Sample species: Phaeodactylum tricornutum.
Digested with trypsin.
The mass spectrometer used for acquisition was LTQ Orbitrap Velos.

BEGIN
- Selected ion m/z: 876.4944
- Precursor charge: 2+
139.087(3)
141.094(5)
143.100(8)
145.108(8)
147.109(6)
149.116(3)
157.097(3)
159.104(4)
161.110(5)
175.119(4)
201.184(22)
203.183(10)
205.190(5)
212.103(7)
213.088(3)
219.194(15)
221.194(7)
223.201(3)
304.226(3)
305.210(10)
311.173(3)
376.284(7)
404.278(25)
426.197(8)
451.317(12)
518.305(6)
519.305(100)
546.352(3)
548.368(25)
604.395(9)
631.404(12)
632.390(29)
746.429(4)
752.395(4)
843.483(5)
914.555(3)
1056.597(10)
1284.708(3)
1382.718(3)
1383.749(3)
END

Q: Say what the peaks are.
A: y1 = 451.32; y2 = 548.37; b1 = 404.28; b2 = 519.31; b3 = 632.39; b5 = 843.48; y3-CH4SO = 631.40; y4-CH4SO = 746.43; y7-CH4SO = 1056.60; y9-CH4SO = 1284.71; a1 = 376.28; a3 = 604.40; internal-PN = 212.10; internal-PNVD = 426.20; tag ion = 305.21

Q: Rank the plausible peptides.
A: (+304.21)-VDIPNVDM(+15.99)PK(+304.21)
Confidence: firm, 99%

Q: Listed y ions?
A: y1 and y2.